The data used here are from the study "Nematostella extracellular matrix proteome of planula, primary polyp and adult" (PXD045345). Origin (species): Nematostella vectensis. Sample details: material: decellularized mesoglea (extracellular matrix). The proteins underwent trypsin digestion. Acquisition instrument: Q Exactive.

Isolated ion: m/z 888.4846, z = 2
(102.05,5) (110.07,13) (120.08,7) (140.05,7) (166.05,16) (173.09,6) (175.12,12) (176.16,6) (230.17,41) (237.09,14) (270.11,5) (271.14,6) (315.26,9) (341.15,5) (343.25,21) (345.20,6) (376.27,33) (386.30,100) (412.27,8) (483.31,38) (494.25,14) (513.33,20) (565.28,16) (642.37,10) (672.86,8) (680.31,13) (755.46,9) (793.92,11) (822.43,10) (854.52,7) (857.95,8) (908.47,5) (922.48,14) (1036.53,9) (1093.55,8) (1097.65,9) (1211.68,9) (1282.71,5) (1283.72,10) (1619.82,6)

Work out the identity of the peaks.
376.27 = y1 +K[+229.1629] | 513.33 = y2 +H | 642.37 = y3 +E | 755.46 = y4 +L | 854.52 = y5 +V | 1211.68 = y8 +DLE | 1282.71 = y9 +A | 343.25 = b1 +[+229.1629]-I | 494.25 = b2 +C[+47.9847] | 565.28 = b3 +A | 680.31 = b4 +D | 315.26 = a1 | 102.05 = Imm-E | 110.07 = Imm-H | 230.17 = intact tag

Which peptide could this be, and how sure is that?
[+229.1629]-IC[+47.9847]ADLEVLEHK[+229.1629], probability 90%

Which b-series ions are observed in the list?
b1, b2, b3 and b4.

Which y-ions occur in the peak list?
y1, y2, y3, y4, y5, y8 and y9.

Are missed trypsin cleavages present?
No, none.